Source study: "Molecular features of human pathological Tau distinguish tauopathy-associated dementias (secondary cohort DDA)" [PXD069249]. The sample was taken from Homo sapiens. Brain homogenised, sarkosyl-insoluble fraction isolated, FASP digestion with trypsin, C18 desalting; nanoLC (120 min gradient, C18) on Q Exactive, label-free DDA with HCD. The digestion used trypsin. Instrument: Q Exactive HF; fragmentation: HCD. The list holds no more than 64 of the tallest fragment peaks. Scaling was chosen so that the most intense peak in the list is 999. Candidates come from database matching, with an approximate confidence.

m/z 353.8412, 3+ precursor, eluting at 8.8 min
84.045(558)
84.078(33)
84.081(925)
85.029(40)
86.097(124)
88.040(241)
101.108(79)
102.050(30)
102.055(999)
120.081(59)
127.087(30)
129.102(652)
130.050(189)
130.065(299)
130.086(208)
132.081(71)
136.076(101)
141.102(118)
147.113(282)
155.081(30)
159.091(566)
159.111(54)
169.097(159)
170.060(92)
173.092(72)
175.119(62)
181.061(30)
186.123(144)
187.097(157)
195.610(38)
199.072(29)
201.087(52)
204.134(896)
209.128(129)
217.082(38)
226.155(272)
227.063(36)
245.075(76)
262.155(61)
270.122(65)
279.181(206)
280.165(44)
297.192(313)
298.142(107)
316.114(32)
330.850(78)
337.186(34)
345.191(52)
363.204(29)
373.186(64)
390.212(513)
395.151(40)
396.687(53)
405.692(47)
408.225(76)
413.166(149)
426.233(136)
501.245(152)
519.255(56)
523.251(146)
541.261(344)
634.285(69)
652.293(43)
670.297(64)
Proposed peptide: KPAEDEWGK
Certainty: confident, 99%
Modifications: none; Formula: C47H70N12O16; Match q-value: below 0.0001; From protein: Ferritin light chain (FTL, P02792); Location: 84-92; Organism: Homo sapiens; Stretches of unproven order: K1-P2
Ions assigned: 102.06 imm. E; 84.08 imm. K-NH3; 204.13 y2; 129.10 y1-H2O; 159.09 imm. W; 84.05 imm. E-H2O; 390.21 y3; 541.26 b5; 297.19 b3; 147.11 y1; 226.16 b2; 88.04 imm. D; 130.09 y1-NH3; 279.18 b3-H2O; 169.10 int PA; 187.10 y3-NH3 2+; 501.25 y4-H2O; 413.17 int PAED; 523.25 b5-H2O; 186.12 y2-H2O; 426.23 b4; 209.13 b2-NH3; 141.10 int PA-CO; 298.14 int PAE; 101.11 a1; 245.08 int ED; 408.23 b4-H2O; 173.09 int AE-CO; 634.29 y5; 373.19 y3-NH3; 670.30 b6; 519.26 y4; 201.09 int AE; 280.17 b3-NH3; 652.29 b6-H2O; 195.61 y3 2+; 217.08 int ED-CO; 316.11 int AED